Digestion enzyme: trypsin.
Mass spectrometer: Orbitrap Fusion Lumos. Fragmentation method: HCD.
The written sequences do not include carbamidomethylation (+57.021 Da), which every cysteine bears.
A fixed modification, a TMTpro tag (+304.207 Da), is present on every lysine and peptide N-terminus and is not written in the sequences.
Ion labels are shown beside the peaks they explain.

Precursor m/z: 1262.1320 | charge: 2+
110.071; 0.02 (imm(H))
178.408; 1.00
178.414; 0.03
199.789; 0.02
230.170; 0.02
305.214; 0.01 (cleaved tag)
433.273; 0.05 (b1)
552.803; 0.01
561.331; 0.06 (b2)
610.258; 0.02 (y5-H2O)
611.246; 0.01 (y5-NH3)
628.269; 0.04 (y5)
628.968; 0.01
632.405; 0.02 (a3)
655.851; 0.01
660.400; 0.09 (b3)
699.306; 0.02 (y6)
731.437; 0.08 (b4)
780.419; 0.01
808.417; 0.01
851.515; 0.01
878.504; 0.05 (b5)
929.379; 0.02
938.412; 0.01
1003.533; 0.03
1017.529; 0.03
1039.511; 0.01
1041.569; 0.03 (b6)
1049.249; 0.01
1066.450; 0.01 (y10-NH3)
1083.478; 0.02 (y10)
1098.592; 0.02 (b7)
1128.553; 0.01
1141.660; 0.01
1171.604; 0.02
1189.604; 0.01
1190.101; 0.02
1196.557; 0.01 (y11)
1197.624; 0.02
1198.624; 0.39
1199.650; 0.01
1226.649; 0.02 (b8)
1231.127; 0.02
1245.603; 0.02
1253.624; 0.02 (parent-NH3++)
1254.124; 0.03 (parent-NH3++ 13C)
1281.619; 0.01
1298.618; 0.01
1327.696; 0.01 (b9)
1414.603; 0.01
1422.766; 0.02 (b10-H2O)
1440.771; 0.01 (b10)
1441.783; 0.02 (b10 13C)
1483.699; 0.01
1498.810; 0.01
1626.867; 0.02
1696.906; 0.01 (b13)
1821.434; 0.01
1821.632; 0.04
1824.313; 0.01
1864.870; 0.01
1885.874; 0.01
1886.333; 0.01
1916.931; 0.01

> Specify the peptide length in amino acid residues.
20 residues in total.

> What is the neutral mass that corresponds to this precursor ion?
Neutral mass: 2522.249 Da; formula: (m/z − 1.00728) × 2.

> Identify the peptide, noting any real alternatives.
QQVAFYGQTLGQAQAHSQEQ
Estimated probability: 99%
Not ruled out: -

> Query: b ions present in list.
b1, b2, b3, b4, b5, b6, b7, b8, b9, b10 and b13.